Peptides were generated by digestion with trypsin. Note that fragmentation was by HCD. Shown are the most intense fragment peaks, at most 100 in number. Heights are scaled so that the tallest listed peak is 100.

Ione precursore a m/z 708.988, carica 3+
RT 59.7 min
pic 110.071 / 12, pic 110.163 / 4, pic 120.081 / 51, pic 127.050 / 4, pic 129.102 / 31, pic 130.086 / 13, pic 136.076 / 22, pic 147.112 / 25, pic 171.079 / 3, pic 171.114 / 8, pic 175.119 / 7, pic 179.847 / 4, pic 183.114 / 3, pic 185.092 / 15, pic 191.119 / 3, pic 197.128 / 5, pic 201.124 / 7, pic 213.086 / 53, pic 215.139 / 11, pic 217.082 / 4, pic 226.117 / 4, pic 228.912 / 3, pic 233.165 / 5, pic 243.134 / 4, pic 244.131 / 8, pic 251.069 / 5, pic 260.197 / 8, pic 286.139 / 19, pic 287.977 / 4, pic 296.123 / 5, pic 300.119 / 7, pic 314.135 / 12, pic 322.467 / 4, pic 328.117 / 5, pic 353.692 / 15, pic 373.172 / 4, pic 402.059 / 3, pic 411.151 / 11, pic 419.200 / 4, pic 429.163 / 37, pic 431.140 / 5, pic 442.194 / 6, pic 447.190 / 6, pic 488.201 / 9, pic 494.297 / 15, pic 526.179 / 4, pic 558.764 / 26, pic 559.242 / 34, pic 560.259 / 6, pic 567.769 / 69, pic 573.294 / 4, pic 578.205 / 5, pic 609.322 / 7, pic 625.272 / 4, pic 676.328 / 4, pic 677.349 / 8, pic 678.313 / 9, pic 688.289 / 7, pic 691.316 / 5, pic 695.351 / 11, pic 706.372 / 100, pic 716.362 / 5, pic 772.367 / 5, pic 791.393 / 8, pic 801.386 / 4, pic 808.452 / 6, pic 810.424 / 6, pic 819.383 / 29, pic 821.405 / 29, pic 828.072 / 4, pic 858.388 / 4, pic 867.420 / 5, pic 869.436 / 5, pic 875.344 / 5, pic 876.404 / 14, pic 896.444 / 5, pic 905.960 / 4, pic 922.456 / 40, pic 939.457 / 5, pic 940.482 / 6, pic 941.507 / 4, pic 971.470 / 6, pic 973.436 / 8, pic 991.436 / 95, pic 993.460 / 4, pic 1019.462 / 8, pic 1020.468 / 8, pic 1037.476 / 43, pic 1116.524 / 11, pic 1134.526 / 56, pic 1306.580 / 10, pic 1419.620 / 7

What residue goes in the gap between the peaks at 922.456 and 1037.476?
Peak-to-peak difference 115.020; matches aspartate (D), residue mass 115.027.

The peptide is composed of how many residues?
Number of residues: 19.

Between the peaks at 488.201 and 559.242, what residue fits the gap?
Gap of 71.041 observed, consistent with residue mass 71.037 for alanine (A).

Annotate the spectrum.
706.37  y6
991.44  b9
567.77  y10^2
1134.53  y10
213.09  int DP
120.08  immonium F
1037.48  y9
922.46  y8
429.16  int DPDT
559.24  b5
129.10  y1-H2O
819.38  b7
821.41  y7
558.76  y10-H2O^2
147.11  y1
286.14  int LGD
185.09  int DP-CO
353.69  y6^2
494.30  y4
876.40  b8
130.09  y1-NH3
314.14  int PDT
1116.52  y10-H2O
1306.58  y12
488.20  b4
260.20  y2
1020.47  y9-NH3
244.13  b2
791.39  a7
1019.46  y9-H2O
973.44  b9-H2O
171.11  int LG
688.29  b6-H2O
609.32  y5
300.12  int PDS
447.19  int PDSF
431.14  int DEDA
296.12  int PDT-H2O
625.27  y11^2
217.08  int DT
858.39  b8-H2O
226.12  b2-H2O
373.17  b3
801.39  b7-H2O

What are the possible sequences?
KDEDAFLGDPDTDPDSFLK
Certainty: firm
Also possible: none

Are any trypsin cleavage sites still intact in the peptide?
Yes: after K1 (1 in all).

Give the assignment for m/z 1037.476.
Ion: y9. m/z: 1037.476. Corresponds to the last 9 residues (DTDPDSFLK), charge 1+.

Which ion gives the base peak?
The peak at m/z 706.372 comes from y6, that is, the last 6 residues (PDSFLK), charge 1+.

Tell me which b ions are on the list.
b2, b3, b4, b5, b7, b8 and b9.